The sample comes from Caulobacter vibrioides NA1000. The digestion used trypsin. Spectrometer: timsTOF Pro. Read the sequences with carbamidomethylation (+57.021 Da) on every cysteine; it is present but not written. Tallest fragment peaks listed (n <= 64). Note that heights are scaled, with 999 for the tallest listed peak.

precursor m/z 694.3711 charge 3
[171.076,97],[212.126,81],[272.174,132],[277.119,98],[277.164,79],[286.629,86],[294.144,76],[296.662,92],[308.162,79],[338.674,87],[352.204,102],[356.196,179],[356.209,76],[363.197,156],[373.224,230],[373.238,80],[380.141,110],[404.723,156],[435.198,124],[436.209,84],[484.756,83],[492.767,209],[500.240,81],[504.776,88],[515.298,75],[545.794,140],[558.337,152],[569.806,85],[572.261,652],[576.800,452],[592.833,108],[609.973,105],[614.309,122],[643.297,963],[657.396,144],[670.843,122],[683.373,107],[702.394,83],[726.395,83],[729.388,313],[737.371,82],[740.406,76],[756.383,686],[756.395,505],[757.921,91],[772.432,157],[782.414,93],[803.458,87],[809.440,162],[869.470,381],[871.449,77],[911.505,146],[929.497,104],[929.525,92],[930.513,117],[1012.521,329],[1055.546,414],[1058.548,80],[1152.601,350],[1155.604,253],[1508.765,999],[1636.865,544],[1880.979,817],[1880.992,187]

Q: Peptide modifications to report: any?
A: The answer is no.

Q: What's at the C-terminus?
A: R, that is, arginine.

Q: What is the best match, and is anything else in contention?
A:
1) SLPFKPASTPWLLAHEMR (99%)

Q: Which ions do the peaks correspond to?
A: 1508.765 y13; 643.297 y5; 1880.979 y16; 756.383 y6; 572.261 y4; 1636.865 y14; 576.800 y9^2; 1055.546 y8; 869.470 y7; 1152.601 y9; 373.224 internal PFK; 911.505 b9-18; 435.198 y3; 670.843 y11^2; 929.497 b9; 504.776 b10-18^2; 286.629 y4^2

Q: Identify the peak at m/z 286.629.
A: Peak at m/z 286.629, assigned y4^2: the last 4 residues (HEMR), charge 2+.